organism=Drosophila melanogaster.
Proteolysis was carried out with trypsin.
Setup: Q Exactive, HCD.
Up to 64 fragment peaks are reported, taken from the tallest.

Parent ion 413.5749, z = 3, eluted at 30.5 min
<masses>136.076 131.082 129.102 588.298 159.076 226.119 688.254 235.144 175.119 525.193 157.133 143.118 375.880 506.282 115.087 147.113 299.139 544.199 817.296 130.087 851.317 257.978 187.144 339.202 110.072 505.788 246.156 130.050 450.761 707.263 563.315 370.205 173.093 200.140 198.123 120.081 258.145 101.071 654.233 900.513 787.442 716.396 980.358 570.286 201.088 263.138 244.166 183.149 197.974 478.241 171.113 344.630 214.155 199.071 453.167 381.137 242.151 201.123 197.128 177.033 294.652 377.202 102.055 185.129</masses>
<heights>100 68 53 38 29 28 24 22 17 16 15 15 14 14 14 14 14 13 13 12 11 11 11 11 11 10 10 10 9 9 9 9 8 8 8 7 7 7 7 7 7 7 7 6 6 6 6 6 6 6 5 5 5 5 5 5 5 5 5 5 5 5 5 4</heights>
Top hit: IPQLAKPNTEK, probability 0.99
Modifications: none
Calculated mass: 1237.7030 Da
Bond coverage: 6 of 10
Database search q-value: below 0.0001
Source protein: Anastral spindle 2, isoform A (ana2, Q9XZ31)
Protein positions: 307-317
Peak annotations:
| m/z | ion |
|---|---|
| 101.071 | Q immonium |
| 102.055 | E immonium |
| 129.102 | y1-H2O |
| 130.087 | y1-NH3 |
| 147.113 | y1 |
| 183.149 | a2 |
| 258.145 | y2-H2O |
| 294.652 | y5^2+ |
| 339.202 | b3 |
| 375.880 | y10^3+ |
| 377.202 | y3 |
| 450.761 | y8^2+ |
| 505.788 | y9-H2O^2+ |
| 506.282 | y9-NH3^2+ |
| 563.315 | y10^2+ |
| 570.286 | y5-H2O |
| 588.298 | y5 |
| 716.396 | y6 |
| 900.513 | y8 |